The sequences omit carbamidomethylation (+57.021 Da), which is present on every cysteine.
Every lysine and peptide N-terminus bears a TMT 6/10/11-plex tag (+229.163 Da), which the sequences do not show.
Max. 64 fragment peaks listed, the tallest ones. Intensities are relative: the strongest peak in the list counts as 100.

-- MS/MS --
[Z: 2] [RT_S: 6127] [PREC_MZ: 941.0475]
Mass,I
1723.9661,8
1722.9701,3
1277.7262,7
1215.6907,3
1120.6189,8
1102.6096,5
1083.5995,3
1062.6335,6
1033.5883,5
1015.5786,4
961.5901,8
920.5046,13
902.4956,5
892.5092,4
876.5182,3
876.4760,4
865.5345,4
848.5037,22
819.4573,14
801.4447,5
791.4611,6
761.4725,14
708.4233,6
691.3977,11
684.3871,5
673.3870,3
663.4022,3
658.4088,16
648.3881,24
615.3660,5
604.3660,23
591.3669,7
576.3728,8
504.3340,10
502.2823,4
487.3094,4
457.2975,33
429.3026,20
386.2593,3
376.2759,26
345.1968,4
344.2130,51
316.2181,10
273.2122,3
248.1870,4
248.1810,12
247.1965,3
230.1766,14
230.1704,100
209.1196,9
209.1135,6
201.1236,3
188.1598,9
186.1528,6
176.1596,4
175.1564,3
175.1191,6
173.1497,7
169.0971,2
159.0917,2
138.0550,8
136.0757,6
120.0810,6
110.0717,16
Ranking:
  NLFSQTLSLGSQK 99%
Modified residues: only the fixed ones; Elemental formula: C78[13C]8H143N19[15N]2O25; Mass error: +1.7 ppm; Bonds covered: 12 of 12; Taxon: Homo sapiens; Neutral mass: 1880.080 Da
Peak labels: 120.08 is immonium F, 201.12 is LS internal, 230.17 is tag ion, 316.22 is a1+, 344.21 is b1+, 376.28 is y1+, 429.30 is a2+, 457.30 is b2+, 487.31 is y2-NH3+, 504.33 is y2+, 576.37 is a3+, 591.37 is y3+, 604.37 is b3+, 648.39 is y4+, 663.40 is a4+, 673.39 is b4-H2O+, 691.40 is b4+, 761.47 is y5+, 791.46 is a5+, 801.44 is b5-H2O+, 819.46 is b5+, 848.50 is y6+, 892.51 is a6+, 902.50 is b6-H2O+, 920.50 is b6+, 961.59 is y7+, 1015.58 is b7-H2O+, 1033.59 is b7+, 1062.63 is y8+, 1102.61 is b8-H2O+, 1120.62 is b8+, 1215.69 is b9-H2O+, 1277.73 is y10+

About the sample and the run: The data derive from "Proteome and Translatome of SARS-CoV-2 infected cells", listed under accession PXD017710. The sample was sourced from Homo sapiens. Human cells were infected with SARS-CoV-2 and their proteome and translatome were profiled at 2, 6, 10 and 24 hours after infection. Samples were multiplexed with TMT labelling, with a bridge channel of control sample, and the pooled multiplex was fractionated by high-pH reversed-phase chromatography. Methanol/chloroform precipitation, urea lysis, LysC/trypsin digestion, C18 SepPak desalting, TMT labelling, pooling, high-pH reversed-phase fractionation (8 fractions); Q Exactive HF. Recorded for this sample: run type: fraction series; material: cells; fraction: 8. Digestion enzyme: trypsin. Instrument: Q Exactive HF, HCD.